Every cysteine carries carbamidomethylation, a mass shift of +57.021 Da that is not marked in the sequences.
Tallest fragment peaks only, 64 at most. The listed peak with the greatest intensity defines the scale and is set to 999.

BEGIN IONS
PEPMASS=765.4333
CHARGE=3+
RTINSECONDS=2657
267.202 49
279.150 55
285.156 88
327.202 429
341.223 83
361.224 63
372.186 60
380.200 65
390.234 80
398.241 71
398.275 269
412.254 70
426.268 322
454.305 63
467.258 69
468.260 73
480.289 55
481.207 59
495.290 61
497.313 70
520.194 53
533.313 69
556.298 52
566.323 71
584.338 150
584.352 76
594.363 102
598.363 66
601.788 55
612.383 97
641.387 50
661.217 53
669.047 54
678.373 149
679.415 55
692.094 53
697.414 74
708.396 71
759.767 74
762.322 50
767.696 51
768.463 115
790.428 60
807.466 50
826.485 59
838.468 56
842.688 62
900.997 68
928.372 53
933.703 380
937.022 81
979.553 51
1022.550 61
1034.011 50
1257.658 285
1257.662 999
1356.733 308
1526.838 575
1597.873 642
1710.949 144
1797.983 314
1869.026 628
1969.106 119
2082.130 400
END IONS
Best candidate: IVNVASLAGLVPGAAGHTLYAATK - 90%
Modifications: none | Formula: C104H172N28O30 | Calculated mass: 2293.2794 Da | Error: -0.6 ppm | Bonds covered: 10 of 23 | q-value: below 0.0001 | Source protein: Ketoacyl reductase hetN (hetN, A0A0H3C620) | Taxon: Caulobacter vibrioides | Measured neutral mass: 2293.278 Da | Residues the ladder does not order: I1-V2, G9-L10, P12-Y20, A21-K24
Assigned peaks:
- internal NVA, 285.156
- b3, 327.202
- internal NVAS, 372.186
- y4, 390.234
- a4, 398.275
- b4, 426.268
- b5-NH3, 480.289
- b5, 497.313
- b6-H2O, 566.323
- b6, 584.338
- b7-H2O, 679.415
- b7, 697.414
- parent-NH3+++, 759.767
- b8, 768.463
- y17-H2O++, 790.428
- b9-H2O, 807.466
- b21-H2O++, 979.553
- y13, 1257.658
- y14, 1356.733
- y16, 1526.838
- y17, 1597.873
- y18, 1710.949
- y19, 1797.983
- y20, 1869.026
- y22, 2082.130

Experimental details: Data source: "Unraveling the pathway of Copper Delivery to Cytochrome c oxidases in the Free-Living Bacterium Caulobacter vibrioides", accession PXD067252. The sample analysed here came from Caulobacter vibrioides NA1000. Washed cell pellets lysed by pressure disruption with 0.01% SDS; FASP with DTT/iodoacetamide and overnight trypsin digestion; nanoElute C18 25 cm nano-LC coupled to timsTOF Pro, DDA-PASEF, Mascot search. Recorded for this sample: strain: NA1000; material: whole cells. The protease here was trypsin. Measured on timsTOF Pro.